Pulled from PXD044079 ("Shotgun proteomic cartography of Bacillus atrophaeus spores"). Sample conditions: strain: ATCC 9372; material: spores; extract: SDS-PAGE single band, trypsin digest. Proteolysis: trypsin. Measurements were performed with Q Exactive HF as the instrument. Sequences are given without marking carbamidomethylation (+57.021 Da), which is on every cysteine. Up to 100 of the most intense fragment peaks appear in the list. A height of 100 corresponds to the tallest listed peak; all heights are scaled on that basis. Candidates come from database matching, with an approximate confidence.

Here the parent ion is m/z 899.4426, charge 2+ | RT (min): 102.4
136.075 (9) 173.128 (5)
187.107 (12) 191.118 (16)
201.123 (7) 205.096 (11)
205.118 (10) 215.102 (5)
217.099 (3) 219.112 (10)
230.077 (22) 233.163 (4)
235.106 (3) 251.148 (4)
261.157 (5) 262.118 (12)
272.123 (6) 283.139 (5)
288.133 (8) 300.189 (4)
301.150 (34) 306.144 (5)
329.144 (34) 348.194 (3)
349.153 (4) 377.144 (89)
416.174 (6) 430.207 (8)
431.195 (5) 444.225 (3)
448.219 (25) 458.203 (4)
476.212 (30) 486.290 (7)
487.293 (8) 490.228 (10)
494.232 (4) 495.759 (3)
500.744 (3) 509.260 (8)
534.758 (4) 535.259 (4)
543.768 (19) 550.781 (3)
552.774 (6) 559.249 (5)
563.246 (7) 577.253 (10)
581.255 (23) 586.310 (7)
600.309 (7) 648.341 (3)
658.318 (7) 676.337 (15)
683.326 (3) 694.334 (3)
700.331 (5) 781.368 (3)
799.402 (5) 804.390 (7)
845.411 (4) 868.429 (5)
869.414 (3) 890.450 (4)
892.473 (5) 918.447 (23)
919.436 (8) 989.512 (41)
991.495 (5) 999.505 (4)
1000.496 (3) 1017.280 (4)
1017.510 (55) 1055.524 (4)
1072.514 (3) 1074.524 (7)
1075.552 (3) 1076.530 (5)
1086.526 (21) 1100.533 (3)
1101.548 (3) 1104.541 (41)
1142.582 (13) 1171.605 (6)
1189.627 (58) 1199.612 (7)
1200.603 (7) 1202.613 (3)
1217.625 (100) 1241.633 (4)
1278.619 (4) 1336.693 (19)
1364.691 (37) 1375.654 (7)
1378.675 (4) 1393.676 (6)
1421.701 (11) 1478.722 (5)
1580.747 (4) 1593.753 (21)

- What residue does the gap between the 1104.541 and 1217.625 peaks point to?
  Delta = 113.084; match: leucine or isoleucine (L/I) (residue mass 113.084).

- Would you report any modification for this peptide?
  No modifications to list.

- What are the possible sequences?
  1) AFSVDRQNVSIFGGDVS (almost certain)

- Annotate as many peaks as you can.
  205.12 y2 +VS | 581.26 y6 | 694.33 y7 +I | 781.37 y8 +S | 1278.62 y12 | 1393.68 y13 +D | 219.11 b2 +AF | 306.14 b3 +S | 676.34 b6 +VDR | 804.39 b7 +Q | 918.45 b8 +N | 1017.51 b9 +V | 509.26 b9++ | 1104.54 b10 +S | 552.77 b10++ | 1217.63 b11 +I | 1364.69 b12 +F | 1421.70 b13 +G | 1478.72 b14 +G | 1593.75 b15 +D | 187.11 y2-H2O | 416.17 y5-H2O | 563.25 y6-H2O | 1375.65 y13-H2O | 288.13 b3-H2O | 658.32 b6-H2O | 999.51 b9-H2O | 1000.50 b9-NH3 | 500.74 b9-NH3++ | 1086.53 b10-H2O | 543.77 b10-H2O++ | 1199.61 b11-H2O | 1200.60 b11-NH3 | 600.31 b11-H2O++ | 191.12 a2 | 648.34 a6 | 989.51 a9 | 1189.63 a11 | 1336.69 a12 | 890.45 precursor-H2O++ | 173.13 internal SI-CO | 201.12 internal SI | 205.10 internal FG | 215.10 internal VD | 217.10 internal FS-H2O | 230.08 internal GGD | 233.16 internal IF-CO | 235.11 internal FS | 261.16 internal IF | 262.12 internal FGG | 272.12 internal GDV | 283.14 internal NVS-H2O | 300.19 internal VSI | 301.15 internal NVS | 329.14 internal GGDV | 348.19 internal SIF | 377.14 internal FGGD

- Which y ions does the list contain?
  y2, y6, y7, y8, y12 and y13.

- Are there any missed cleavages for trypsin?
  The number of missed sites is 1: after R6.

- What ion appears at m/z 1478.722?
  The ion at m/z 1478.722 is b14, corresponding to the first 14 residues (AFSVDRQNVSIFGG), charge 1+.